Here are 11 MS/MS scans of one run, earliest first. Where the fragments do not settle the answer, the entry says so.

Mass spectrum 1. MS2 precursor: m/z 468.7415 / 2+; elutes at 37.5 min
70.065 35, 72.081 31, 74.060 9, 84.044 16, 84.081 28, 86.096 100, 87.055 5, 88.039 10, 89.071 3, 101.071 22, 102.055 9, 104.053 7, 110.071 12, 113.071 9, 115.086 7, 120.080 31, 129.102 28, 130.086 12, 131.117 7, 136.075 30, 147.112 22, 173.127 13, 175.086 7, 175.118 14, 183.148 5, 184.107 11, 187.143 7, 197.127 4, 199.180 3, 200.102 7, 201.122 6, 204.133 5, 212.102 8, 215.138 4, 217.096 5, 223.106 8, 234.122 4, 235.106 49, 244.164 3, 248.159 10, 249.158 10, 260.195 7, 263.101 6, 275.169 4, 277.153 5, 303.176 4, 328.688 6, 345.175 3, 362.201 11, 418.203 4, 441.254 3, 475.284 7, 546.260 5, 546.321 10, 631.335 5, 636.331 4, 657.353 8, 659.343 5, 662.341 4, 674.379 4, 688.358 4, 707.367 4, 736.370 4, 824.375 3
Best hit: DFQAINTK (95%)
Peak labels: {"imm(T)": 74.060, "imm(Q-NH3)": 84.044, "imm(K-NH3)": 84.081, "imm(L/I)": 86.096, "imm(N)": 87.055, "a1": 88.039, "imm(Q)": 101.071, "imm(F)": 120.080, "y1-H2O": 129.102, "y1-NH3": 130.086, "y1": 147.112, "a2": 235.106, "y2": 248.159, "b2": 263.101, "y6-H2O²⁺": 328.688, "y3-NH3": 345.175, "y3": 362.201, "y4": 475.284, "y5": 546.321, "y6-NH3": 657.353, "y6": 674.379}

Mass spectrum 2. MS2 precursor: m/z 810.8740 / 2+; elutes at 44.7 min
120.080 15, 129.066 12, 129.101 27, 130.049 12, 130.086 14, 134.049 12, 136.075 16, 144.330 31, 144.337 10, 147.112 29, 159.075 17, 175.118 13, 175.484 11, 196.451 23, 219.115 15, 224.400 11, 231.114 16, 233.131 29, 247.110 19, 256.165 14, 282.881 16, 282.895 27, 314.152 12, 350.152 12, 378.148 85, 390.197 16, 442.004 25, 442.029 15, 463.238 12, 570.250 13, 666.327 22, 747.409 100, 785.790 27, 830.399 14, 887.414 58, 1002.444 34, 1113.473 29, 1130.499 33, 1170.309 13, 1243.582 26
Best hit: not identified

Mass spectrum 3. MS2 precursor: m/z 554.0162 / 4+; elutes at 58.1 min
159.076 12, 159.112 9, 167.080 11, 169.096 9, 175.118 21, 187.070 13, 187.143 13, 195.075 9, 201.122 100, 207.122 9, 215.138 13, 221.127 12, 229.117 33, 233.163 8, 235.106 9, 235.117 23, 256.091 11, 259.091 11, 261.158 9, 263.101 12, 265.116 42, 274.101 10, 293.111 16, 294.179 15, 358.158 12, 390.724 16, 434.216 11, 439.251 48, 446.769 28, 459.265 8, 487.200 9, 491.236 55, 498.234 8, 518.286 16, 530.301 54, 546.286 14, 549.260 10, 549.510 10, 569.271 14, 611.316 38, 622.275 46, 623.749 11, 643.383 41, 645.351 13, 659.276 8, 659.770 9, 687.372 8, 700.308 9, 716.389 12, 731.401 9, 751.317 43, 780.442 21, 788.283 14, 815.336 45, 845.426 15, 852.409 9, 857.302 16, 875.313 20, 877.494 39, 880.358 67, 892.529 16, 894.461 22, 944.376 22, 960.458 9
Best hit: unknown

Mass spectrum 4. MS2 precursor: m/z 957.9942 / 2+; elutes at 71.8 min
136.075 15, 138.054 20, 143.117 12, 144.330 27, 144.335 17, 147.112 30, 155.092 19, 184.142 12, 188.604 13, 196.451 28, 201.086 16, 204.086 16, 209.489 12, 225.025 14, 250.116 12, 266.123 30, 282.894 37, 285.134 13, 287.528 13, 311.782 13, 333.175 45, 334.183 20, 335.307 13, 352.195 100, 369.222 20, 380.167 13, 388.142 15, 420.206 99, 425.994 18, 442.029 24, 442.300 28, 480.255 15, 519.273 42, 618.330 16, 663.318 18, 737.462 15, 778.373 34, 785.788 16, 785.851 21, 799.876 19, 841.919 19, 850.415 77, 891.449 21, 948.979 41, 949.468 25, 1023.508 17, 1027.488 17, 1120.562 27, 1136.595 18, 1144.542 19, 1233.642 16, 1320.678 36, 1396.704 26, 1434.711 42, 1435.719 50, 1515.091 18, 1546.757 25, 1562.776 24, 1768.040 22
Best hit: none found

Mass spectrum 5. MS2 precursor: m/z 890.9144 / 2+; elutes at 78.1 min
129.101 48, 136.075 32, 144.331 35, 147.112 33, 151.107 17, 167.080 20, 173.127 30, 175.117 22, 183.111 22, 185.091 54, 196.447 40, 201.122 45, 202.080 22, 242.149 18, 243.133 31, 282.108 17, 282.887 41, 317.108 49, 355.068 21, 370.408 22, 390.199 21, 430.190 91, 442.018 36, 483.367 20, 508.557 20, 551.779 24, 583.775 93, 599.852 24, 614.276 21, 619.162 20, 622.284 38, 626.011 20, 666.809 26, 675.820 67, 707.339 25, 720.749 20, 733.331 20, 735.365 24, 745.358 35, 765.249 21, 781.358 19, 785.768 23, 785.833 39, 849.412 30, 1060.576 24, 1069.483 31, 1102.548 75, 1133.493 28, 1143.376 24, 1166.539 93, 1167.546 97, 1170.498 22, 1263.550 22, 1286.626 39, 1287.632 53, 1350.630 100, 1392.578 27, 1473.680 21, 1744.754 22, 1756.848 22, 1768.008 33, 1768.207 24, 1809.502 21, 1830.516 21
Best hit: no confident match

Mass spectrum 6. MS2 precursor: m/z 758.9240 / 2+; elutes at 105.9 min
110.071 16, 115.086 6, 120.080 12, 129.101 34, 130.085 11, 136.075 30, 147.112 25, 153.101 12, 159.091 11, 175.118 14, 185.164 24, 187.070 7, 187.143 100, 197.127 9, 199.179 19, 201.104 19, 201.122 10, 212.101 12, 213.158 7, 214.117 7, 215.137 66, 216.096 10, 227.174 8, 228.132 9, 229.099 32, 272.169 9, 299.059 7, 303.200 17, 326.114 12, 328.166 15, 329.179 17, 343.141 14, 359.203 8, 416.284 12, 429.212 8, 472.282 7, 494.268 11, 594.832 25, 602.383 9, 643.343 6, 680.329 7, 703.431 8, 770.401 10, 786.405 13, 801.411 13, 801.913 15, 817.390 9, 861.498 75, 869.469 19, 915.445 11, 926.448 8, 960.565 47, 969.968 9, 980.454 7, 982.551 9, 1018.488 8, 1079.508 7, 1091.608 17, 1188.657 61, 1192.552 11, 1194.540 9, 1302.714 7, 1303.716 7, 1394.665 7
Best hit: none found
Some peaks fit a peptide that may have been co-isolated: KPTLSDQVIVNYENAELSPR (3+, m/z 758.40): y1 175.118, y2 272.169, y3 359.203, b7 770.401, y7 786.405, b8 869.469, b9 982.551, y10 1192.552

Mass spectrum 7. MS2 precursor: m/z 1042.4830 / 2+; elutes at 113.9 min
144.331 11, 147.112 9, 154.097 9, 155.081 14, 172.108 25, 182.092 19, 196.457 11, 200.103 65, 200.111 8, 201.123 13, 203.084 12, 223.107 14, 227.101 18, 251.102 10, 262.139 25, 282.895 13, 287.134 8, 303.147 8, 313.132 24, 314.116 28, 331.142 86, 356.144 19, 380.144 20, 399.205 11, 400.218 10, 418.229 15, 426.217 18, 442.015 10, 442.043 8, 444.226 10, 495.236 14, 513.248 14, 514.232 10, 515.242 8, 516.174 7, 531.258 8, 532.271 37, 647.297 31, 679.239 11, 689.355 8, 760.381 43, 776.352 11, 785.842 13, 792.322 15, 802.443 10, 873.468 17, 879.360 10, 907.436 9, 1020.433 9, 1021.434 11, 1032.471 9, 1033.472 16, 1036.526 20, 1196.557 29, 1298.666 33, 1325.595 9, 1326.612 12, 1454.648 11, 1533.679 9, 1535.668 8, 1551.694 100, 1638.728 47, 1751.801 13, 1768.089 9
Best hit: unidentified

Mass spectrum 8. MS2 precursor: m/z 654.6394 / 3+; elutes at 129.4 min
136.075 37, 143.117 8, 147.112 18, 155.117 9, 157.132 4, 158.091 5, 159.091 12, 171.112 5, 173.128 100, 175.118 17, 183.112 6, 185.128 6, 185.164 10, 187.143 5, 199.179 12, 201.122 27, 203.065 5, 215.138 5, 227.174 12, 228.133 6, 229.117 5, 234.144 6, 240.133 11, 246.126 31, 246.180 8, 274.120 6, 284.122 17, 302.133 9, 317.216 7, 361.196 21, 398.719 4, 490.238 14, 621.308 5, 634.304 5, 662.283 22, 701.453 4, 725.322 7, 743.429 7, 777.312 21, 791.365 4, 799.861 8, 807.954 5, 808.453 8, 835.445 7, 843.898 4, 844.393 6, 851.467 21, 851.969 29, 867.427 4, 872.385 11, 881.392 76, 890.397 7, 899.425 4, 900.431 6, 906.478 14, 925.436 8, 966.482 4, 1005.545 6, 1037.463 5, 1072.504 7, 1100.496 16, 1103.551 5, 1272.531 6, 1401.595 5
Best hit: unknown

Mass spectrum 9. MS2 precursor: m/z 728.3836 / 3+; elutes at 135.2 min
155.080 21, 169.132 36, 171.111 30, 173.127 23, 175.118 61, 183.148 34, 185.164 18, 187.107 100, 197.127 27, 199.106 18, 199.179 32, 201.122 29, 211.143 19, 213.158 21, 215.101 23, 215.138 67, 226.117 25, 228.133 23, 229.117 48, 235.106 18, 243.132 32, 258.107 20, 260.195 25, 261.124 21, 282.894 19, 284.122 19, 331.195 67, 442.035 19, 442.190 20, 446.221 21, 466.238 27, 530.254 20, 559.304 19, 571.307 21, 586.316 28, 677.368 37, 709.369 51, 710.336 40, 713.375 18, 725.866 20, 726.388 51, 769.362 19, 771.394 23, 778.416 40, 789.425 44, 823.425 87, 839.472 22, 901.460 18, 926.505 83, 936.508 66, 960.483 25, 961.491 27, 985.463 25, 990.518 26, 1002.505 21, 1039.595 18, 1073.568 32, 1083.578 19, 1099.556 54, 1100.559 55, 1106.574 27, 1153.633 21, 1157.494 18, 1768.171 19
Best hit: unidentified

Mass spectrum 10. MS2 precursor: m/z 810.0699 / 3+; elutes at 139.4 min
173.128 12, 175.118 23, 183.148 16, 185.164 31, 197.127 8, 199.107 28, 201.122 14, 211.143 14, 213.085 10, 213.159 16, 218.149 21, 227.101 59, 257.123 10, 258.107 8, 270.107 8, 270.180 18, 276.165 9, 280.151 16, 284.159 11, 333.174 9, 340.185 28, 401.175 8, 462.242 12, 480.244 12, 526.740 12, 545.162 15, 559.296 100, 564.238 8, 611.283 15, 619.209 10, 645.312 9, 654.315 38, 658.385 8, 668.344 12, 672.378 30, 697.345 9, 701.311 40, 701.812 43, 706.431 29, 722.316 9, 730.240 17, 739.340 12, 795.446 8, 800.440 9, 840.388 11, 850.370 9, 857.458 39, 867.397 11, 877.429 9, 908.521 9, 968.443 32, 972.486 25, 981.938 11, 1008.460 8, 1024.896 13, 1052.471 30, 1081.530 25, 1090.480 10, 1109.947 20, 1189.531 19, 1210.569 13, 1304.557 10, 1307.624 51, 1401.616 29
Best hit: no peptide assigned

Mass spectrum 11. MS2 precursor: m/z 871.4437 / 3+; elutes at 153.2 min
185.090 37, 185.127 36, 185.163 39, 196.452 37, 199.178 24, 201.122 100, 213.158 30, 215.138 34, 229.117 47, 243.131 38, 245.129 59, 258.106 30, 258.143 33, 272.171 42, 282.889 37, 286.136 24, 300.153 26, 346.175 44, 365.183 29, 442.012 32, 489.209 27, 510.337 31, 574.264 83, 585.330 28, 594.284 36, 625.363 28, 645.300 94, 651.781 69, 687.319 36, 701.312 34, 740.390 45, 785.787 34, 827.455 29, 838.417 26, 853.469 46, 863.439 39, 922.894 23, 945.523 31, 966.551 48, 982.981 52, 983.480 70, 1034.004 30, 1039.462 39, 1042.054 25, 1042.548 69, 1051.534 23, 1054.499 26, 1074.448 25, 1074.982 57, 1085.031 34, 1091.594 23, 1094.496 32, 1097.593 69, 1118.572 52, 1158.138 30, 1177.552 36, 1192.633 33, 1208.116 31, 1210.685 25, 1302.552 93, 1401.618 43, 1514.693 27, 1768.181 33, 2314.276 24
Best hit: unassigned

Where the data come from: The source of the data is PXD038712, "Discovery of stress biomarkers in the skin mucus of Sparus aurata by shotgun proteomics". The sample was obtained from Sparus aurata. Recorded for this sample: material: skin mucus; treatment: repeated net-handling. Digestion protease: trypsin. Instrument = Q Exactive.